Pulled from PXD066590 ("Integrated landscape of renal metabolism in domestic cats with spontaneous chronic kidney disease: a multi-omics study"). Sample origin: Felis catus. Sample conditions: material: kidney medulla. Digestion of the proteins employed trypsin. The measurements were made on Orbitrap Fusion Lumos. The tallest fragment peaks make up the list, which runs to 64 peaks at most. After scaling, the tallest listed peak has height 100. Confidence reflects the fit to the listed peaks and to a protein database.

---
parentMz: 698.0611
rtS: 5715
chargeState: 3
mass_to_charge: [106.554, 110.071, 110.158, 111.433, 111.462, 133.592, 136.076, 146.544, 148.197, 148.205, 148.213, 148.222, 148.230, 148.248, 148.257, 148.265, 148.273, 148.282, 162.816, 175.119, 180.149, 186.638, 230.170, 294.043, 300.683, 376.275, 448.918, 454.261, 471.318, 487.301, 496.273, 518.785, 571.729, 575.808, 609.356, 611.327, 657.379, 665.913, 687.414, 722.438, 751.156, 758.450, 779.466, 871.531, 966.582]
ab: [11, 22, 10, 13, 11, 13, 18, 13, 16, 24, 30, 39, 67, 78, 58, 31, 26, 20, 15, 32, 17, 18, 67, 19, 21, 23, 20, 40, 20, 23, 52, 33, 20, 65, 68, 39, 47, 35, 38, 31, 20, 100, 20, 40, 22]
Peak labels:
y(1) +R	175.119
y(5)	487.301
y(7) +TV	687.414
y(8) +A	758.450
y(9) +I	871.531
b(2) +[+229.1629]-EH	496.273
b(3) +I	609.356
b(4) +I	722.438
b(5) +G	779.466
b(6)++ +Q	454.261
b(7)++ +E	518.785
b(8)++ +N	575.808
b(9)++ +A	611.327
imm H	110.071
whole tag	230.170
Candidate sequences:
- [+229.1629]-EHIIGQENAIATVGAAIR 99%
Chemical formula: C88[13C]4H155N26[15N]O28
Calculated monoisotopic mass: 2091.1639 Da
Error: -1.2 ppm
Protein match: Caseinolytic mitochondrial matrix peptidase chaperone subunit B (CLPB, A0ABI7YJZ8)
Protein positions: 344-361
Taxon: Felis catus
Measured neutral mass: 2091.161 Da